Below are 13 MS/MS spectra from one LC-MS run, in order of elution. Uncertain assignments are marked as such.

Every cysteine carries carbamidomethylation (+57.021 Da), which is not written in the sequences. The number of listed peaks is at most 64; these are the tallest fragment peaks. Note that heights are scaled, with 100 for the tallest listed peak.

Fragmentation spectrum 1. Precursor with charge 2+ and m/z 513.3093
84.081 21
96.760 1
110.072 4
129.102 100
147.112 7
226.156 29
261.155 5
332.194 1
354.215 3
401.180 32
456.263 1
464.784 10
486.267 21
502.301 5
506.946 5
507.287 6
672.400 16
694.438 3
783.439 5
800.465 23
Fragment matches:
y1-H2O 129.102
b2 226.156
y8 800.465
immonium K-NH3 84.081
y7 672.400
y9^2 464.784
y1 147.112
b5-NH3 507.287
y5 502.301
y8-NH3 783.439
y2 261.155
b3 354.215
y3 332.194
Best hit: PKQAVAVANK
P(correct): 99%
Mass error: +1.1 ppm
Bonds covered: 7 of 9

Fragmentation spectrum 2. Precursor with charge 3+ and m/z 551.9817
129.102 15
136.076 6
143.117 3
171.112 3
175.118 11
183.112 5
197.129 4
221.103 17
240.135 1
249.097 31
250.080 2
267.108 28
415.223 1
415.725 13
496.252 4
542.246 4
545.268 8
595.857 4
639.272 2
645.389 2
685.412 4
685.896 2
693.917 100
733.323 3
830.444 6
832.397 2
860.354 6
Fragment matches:
y12^2 693.917
b2-H2O 249.097
b2 267.108
y1 175.118
y10^2 595.857
y12-NH3^2 685.412
internal PV 197.129
y11^2 645.389
Best hit: EHPVLLNRAPTLHR as its M+1 isotope
P(correct): 90%
Bonds covered: 4 of 13

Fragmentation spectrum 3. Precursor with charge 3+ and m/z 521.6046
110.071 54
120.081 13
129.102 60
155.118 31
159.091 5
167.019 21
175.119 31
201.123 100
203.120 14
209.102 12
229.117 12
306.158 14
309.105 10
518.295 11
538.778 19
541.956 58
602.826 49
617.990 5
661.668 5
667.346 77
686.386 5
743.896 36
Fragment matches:
a2 201.123
y11^2 667.346
y10^2 602.826
y1 175.119
y9^2 538.778
y2 306.158
b2 229.117
y3-H2O^2 209.102
Best hit: DLEKLRGEVSEMR as its M+1 isotope
P(correct): 90%
Bonds covered: 5 of 12

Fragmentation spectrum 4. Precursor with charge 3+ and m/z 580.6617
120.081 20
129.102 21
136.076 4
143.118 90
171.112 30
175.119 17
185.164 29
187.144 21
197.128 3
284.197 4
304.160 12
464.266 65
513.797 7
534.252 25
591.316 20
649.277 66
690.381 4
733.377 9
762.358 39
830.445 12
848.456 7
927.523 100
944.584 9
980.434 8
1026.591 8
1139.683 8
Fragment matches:
y8 927.523
a2 143.118
y8^2 464.266
b2 171.112
y1 175.119
y2 304.160
y9 1026.591
y10 1139.683
y9^2 513.797
internal GIL 284.197
internal VP 197.128
Best hit: GLGSDGILVPVIKEGER as its M+1 isotope
P(correct): 90%
Bonds covered: 6 of 16

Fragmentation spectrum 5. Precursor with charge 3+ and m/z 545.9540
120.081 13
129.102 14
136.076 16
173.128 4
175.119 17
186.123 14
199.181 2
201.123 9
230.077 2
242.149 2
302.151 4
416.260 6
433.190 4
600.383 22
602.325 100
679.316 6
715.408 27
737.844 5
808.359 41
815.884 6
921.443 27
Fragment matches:
y5 602.325
b8 808.359
b9 921.443
y6 715.408
y1 175.119
y3 416.260
b7 679.316
internal QL 242.149
b2 230.077
Best hit: N(deam)NAAHGIEIIGEQLR
P(correct): 65%
Alternatives: NN(deam)AAHGIEIIGEQLR (confidence 30%)

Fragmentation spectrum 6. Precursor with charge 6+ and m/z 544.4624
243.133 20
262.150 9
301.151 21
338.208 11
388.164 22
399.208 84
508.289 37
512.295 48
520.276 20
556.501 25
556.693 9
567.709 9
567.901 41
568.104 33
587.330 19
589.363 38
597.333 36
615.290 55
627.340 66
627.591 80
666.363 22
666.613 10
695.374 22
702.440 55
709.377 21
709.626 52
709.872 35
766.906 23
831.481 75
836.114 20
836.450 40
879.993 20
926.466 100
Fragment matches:
y8 926.466
y3 399.208
y4 512.295
y22^3 13C 836.450
y13^2 766.906
b2 243.133
y9^2 520.276
y15^2 879.993
y22^3 836.114
b3-H2O 338.208
y2 262.150
Best hit: EIIAGN(deam)GVGPNKDHVLLKLDHLGEEVLHSR as its M+1 isotope
P(correct): 75%
Alternatives: EIIAGNGVGPN(deam)KDHVLLKLDHLGEEVLHSR as its M+1 isotope (confidence 15%); none of these (confidence 10%)

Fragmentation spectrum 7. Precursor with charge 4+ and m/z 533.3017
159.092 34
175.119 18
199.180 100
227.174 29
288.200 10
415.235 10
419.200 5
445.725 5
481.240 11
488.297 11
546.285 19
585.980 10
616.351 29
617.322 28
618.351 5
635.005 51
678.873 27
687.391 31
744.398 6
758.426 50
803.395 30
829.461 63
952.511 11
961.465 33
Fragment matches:
a2 199.180
y8 829.461
y17^3 635.005
y7 758.426
y6 687.391
y5 616.351
b2 227.174
y1 175.119
y4 488.297
y8^2 415.235
y16^3 585.980
Best hit: LLFTDRLEQALAAAQANKR as its M+1 isotope
P(correct): 90%
Bonds covered: 8 of 18

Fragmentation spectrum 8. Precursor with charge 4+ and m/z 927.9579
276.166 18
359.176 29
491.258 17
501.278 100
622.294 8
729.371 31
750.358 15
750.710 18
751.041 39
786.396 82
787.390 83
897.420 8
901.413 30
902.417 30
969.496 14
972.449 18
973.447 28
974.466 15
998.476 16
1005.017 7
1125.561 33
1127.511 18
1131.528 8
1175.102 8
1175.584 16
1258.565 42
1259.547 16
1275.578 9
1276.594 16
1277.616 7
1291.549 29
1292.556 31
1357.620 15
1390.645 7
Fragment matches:
y10 1258.565
b23^3 13C 751.041
b23^2 1125.561
y2 276.166
b23^3 750.710
y9 1127.511
y4 491.258
y8 998.476
y11 1357.620
y6 750.358
y24-H2O^2 1275.578
b24^2 1175.102
y7 897.420
y5 622.294
Best hit: NDSVGDKVLPISIHGDAAFAGQGVVMETFQMSQTR as its M+3 isotope
P(correct): 50%
Alternatives: NDTVGDKVVPISIHGDAAFAGQGVVMETFQMSQTR as its M+3 isotope (confidence 40%)

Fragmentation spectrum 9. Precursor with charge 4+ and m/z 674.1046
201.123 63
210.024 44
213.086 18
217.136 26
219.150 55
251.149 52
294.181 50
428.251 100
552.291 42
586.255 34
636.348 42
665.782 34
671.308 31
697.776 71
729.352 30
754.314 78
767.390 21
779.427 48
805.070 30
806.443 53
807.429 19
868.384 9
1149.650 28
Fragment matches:
y4-H2O 428.251
a2 219.150
y15^2 806.443
y7 779.427
b5 636.348
y11 1149.650
b6 767.390
Best hit: FVKNFMQGQPDIHSALVAYVEAVK as its M+2 isotope
P(correct): 60%
Alternatives: none of these (confidence 40%)

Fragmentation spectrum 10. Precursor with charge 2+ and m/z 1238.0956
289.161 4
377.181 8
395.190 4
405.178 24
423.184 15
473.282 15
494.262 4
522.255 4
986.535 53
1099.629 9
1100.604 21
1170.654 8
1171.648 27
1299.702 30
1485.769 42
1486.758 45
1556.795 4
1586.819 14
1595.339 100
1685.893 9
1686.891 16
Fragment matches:
y10 986.535
y15 1485.769
y13 1299.702
y12 13C 1171.648
y17 13C 1686.891
y4 473.282
y11 1099.629
y17 1685.893
y12 1170.654
y2 289.161
Best hit: MSFYMQSLGEEAIGSGQALALNR as its M+2 isotope
P(correct): 90%
Bonds covered: 8 of 22

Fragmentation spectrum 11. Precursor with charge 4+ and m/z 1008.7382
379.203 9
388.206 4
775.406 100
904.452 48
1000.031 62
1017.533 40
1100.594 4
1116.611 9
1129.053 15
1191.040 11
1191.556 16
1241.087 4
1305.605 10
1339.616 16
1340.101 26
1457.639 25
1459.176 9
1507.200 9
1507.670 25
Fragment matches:
y7 775.406
y8 904.452
y9 1017.533
b26-NH3^2 1340.101
b28^2 1457.639
b26-H2O^2 1339.616
b23^2 1191.040
y10 1116.611
y3 379.203
b29^2 1507.200
y7^2 388.206
Best hit: DAGYSGSVGFRPGRVDASQEQTDVESFAVLEPLADGFR as its M+2 isotope
P(correct): 55%
Alternatives: none of these (confidence 45%)

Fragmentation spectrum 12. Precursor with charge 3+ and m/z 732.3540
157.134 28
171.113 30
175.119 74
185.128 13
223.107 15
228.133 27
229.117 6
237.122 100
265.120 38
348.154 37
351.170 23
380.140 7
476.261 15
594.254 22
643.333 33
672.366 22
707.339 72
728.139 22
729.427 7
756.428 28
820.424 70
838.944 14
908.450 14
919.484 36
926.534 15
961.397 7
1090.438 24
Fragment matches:
a2 237.122
y6 707.339
y7 820.424
b2 265.120
y8 919.484
internal AV 171.113
y7-CH4SO 756.428
internal LA-CO 157.134
b9 1090.438
y3 351.170
y5 594.254
y9-CH4SO 926.534
internal LA 185.128
b3 380.140
b8 961.397
Best hit: TYDPTYGYELAVIIQDGM(ox)K as its M+2 isotope
P(correct): 99%
Bonds covered: 9 of 18

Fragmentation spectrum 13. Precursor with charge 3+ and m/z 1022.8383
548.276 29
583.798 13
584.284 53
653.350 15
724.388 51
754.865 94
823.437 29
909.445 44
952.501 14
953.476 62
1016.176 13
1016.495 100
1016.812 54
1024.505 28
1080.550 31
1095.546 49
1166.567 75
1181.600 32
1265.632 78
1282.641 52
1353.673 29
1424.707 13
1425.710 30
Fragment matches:
b14-NH3^2 754.865
b12-NH3 1265.632
b11-NH3 1166.567
b8-NH3 953.476
y6 724.388
b10-NH3 1095.546
y9 1080.550
b10-NH3^2 548.276
b9-NH3 1024.505
y5 653.350
y8 952.501
b11-NH3^2 583.798
Best hit: QRVETEQVAAAVN(deam)QMAATSQEVANHVQR
P(correct): 20%
Alternatives: Q(deam)RVETEQVAAAVNQMAATSQEVANHVQR (confidence 20%); QRVETEQVAAAVNQ(deam)MAATSQEVANHVQR (confidence 5%); none of these (confidence 55%)

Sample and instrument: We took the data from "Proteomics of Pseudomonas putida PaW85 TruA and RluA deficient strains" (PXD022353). Sample source (organism): Pseudomonas putida KT2440. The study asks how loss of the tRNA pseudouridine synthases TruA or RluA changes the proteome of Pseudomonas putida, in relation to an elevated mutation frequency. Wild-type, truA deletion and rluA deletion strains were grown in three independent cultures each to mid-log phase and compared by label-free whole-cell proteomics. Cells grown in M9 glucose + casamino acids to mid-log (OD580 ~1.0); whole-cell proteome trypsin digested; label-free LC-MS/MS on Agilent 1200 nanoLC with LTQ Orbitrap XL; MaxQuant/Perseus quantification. Recorded for this sample: strain: PaW85 (KT2440 isogenic); material: whole cells; genotype: truA deletion; medium: M9 glucose + casamino acids; time: mid-log phase. The enzyme used for digestion was trypsin. Measured on LTQ Orbitrap XL.